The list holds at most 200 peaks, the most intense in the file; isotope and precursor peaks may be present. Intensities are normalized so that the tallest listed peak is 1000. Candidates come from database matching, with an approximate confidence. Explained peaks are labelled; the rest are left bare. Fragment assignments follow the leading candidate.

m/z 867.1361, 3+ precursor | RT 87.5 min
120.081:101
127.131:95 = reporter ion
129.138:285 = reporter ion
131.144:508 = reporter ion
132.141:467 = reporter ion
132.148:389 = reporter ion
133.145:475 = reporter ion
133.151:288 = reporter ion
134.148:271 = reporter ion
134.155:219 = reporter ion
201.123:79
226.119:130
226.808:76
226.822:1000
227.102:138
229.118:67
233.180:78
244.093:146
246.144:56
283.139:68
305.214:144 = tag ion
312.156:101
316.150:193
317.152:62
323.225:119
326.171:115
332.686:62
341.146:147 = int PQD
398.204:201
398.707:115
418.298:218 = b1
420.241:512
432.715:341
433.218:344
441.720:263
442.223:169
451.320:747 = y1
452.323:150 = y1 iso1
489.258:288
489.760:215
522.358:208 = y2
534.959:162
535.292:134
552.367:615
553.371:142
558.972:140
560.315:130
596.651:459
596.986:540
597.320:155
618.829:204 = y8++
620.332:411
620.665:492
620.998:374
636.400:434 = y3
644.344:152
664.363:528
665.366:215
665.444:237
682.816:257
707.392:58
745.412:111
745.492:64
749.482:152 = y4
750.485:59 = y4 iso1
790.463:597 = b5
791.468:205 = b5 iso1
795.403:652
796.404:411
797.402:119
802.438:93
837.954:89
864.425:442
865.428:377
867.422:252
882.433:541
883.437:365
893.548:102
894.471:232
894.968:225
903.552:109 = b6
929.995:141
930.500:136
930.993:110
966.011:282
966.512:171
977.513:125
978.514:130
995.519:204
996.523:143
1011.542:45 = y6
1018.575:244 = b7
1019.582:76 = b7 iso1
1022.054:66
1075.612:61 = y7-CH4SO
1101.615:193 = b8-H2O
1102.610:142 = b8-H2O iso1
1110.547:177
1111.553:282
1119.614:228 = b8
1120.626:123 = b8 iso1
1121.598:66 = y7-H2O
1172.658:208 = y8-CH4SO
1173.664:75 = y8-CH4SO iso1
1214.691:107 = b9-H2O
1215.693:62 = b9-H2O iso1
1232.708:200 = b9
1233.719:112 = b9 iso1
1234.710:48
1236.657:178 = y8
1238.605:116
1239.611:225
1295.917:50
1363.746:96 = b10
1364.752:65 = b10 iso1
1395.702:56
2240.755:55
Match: [+304.2071]-LSLGDLDTLMPQDM[+15.9949]INAK[+304.2071]
P(correct): 99%
Modified residues: a TMTpro tag on the N-terminus, oxidation on M14 and a TMTpro tag on K18; Explained intensity: 34%; Cleavages seen: 12 of 17; Measured neutral mass: 2598.386 Da; Residues whose order the peaks leave open: S2-D5, P11-Q12, D13-M14

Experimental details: Peptides were produced with trypsin as the protease. Instrument used: Orbitrap Fusion Lumos.